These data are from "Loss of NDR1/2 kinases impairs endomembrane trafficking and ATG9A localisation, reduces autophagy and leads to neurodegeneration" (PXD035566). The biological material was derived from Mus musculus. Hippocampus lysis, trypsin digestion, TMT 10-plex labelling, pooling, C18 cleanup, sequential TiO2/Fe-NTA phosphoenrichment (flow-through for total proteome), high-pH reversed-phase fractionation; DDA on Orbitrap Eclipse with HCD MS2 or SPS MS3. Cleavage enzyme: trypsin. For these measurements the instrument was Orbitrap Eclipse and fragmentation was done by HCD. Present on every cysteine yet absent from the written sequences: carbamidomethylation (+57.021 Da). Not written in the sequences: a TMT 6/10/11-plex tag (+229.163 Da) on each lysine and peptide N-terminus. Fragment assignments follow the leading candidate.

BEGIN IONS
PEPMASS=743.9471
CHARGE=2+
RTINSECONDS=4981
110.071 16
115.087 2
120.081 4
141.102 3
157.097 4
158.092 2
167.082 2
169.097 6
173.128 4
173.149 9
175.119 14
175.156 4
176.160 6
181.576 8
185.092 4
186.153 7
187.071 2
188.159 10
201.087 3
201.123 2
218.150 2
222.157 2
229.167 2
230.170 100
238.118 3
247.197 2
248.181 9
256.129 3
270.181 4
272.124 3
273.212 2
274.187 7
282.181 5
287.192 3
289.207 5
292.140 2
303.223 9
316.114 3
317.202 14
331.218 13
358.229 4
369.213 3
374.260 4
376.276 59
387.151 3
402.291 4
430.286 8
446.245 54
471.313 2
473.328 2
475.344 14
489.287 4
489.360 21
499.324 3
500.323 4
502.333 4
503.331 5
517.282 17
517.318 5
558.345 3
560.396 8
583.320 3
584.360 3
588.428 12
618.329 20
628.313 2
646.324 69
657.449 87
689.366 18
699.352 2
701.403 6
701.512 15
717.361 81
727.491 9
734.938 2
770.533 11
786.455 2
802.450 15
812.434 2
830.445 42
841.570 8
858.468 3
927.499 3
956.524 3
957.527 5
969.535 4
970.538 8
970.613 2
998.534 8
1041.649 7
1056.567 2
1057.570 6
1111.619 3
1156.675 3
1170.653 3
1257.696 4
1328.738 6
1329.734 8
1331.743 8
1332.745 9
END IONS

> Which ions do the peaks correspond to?
- 376.276: y1+ +K
- 489.360: y2+ +L
- 560.396: y3+ +A
- 657.449: y4+ +P
- 770.533: y5+ +L
- 841.570: y6+ +A
- 970.613: y7+ +E
- 1041.649: y8+ +A
- 1156.675: y9+ +D
- 331.218: b1+ +T
- 446.245: b2+ +D
- 517.282: b3+ +A
- 646.324: b4+ +E
- 717.361: b5+ +A
- 830.445: b6+ +L
- 927.499: b7+ +P
- 998.534: b8+ +A
- 1111.619: b9+ +L
- 628.313: b4-H2O+
- 699.352: b5-H2O+
- 812.434: b6-H2O+
- 303.223: a1+
- 489.287: a3+
- 618.329: a4+
- 689.366: a5+
- 802.450: a6+
- 970.538: a8+
- 734.938: parent-H2O++
- 141.102: int PA-CO
- 169.097: int PA
- 187.071: int DA
- 201.087: int AE
- 272.124: int AEA
- 282.181: int ALP
- 316.114: int DAE
- 387.151: int DAEA
- 230.170: tag ion

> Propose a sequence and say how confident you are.
TDAEALPALK
Probability: 99%

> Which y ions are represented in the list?
y1, y2, y3, y4, y5, y6, y7, y8 and y9.

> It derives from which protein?
Bifunctional 3'-phosphoadenosine 5'-phosphosulfate synthase 1 (Papss1, Q60967), residues 249 to 258.

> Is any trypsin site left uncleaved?
No, none.

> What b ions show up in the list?
b1, b2, b3, b4, b5, b6, b7, b8 and b9.